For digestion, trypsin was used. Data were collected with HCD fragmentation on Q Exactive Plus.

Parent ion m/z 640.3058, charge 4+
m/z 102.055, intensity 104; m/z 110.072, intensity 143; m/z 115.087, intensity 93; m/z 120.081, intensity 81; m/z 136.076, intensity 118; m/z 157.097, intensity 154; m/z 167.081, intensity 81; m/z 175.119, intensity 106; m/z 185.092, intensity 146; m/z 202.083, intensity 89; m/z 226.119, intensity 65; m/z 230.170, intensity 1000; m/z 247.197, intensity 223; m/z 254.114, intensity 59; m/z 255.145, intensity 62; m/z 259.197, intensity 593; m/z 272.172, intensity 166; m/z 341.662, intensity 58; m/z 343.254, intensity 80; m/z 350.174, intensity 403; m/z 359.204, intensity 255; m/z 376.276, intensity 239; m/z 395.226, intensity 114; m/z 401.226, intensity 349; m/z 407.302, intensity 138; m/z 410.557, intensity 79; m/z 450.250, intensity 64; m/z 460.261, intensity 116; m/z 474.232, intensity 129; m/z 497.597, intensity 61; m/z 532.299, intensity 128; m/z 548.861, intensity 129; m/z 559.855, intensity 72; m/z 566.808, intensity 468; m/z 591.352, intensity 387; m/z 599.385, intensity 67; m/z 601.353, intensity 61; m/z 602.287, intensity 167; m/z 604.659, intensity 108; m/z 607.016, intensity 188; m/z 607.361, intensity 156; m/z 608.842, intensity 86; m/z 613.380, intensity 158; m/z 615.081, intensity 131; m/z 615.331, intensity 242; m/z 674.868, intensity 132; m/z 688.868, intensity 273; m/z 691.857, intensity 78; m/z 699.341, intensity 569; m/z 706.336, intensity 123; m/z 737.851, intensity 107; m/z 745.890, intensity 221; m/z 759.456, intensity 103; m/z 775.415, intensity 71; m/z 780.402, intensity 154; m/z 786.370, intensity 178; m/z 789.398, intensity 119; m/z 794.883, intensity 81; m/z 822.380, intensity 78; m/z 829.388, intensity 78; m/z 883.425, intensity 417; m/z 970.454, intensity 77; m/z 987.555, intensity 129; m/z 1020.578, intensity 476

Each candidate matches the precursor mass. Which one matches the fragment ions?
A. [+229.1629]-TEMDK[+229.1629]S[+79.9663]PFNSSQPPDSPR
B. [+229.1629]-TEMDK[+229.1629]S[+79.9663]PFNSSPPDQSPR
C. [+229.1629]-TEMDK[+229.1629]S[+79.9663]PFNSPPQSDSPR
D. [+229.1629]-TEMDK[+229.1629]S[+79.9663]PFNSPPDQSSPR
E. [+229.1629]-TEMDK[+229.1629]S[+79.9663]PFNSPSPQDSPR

Answer E: [+229.1629]-TEMDK[+229.1629]S[+79.9663]PFNSPSPQDSPR.

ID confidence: 99%
Ions assigned: y1 175.119, y2 272.172, y3 359.204, y4 474.232, y5 602.287, y6 699.341, y6^2 350.174, y7 786.370, y8 883.425, y9 970.454, b2 460.261, b4 706.336, b5^2 532.299, b8^2 737.851, b9^2 794.883, y2-17 255.145, y6-17^2 341.662, b6-98^2 566.808, b7-98^2 615.331, b8-98^2 688.868, b9-98^2 745.890, b10-98^2 789.398, b10-18^2 829.388, internal SP-28 157.097, internal SP-18 167.081, internal SP 185.092, internal NS 202.083, internal PQ 226.119, imm(E) 102.055, imm(F) 120.081, tag ion 230.170